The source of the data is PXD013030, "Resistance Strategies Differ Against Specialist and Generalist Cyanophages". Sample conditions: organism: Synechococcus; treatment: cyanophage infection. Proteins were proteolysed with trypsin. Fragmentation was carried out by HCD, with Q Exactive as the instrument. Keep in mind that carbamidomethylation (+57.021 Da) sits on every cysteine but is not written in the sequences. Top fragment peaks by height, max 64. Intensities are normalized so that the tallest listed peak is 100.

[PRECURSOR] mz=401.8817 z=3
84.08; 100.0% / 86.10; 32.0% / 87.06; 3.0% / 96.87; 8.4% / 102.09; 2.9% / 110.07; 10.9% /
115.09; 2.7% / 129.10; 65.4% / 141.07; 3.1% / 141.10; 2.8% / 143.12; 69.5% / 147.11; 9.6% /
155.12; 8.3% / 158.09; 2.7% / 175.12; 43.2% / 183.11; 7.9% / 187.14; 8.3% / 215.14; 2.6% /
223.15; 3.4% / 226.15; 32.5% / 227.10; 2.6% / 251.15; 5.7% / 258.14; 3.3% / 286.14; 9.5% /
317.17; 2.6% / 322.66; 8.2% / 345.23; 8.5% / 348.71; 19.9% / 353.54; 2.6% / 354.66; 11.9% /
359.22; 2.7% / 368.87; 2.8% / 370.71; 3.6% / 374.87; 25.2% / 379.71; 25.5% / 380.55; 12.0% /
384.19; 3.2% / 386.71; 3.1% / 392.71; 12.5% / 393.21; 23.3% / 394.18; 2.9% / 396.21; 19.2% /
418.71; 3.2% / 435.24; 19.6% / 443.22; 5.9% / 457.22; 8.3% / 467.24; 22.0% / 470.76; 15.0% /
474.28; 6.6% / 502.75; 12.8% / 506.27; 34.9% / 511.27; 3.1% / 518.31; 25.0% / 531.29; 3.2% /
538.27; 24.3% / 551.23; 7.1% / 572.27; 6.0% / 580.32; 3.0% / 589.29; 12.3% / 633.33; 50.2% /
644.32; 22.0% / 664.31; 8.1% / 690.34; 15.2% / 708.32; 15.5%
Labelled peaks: {"y_1 +R": 175.12, "y_6": 708.32, "y_6++": 354.66, "y_7++ +K": 418.71, "y_8++ +P": 467.24, "y_9++ +A": 502.75, "y_10++ +A": 538.27, "b_7++": 370.71, "y_1-NH3": 158.09, "y_6-CH4SO": 644.32, "y_6-CH4SO++": 322.66, "y_7-CH4SO++": 386.71, "y_8-CH4SO++": 435.24, "y_9-CH4SO++": 470.76, "y_10-CH4SO++": 506.27, "b_2-NH3": 183.11, "precursor-CH4SO+++": 380.55, "precursor-NH3+++": 396.21, "immonium K-NH3": 84.08}
Ranked matches: {"KAAPKPM(+15.99)AAM(+15.99)R": "99%"}
PTMs: oxidation on M7 and oxidation on M10
Monoisotopic mass: 1202.6264 Da
Explained intensity: 40%
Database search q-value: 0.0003
Neutral mass: 1202.623 Da
Residues whose order the peaks leave open: P6-M7, A8-M10